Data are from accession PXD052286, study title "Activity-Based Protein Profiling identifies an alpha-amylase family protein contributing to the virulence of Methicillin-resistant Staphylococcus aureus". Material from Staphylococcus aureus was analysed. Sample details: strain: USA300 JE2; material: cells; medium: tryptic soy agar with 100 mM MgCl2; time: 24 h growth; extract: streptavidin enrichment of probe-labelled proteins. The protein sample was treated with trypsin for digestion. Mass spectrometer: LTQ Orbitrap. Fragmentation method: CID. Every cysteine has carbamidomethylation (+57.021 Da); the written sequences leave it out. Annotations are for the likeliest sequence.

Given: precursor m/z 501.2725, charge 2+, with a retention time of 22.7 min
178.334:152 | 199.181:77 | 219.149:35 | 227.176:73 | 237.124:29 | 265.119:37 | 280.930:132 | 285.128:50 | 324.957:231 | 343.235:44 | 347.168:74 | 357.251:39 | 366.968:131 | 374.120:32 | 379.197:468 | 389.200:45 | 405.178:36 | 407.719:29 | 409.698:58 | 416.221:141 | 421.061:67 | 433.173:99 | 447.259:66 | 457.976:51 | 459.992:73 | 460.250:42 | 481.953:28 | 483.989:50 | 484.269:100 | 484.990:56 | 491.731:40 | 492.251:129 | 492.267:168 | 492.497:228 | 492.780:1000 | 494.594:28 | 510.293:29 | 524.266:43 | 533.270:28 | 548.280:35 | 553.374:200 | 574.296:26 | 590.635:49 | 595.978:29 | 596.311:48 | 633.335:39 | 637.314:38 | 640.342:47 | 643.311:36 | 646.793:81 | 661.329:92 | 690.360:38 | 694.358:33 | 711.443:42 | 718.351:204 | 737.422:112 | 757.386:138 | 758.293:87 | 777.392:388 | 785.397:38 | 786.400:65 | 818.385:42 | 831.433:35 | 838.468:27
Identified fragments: 347.168 = y3 +GDR, 460.250 = y4 +I, 574.296 = y5 +N, 661.329 = y6 +S, 718.351 = y7 +G, 831.433 = y8 +L, 416.221 = y8++, 492.267 = p-H2O++
Rank 1: LGLGSNIGDR [fairly high, 90%]
Elemental formula: C41H72N14O15
Monoisotopic mass: 1000.5302 Da
Observed mass: 1000.530 Da
Order not fixed by the main ion series: L1-G2, G8-R10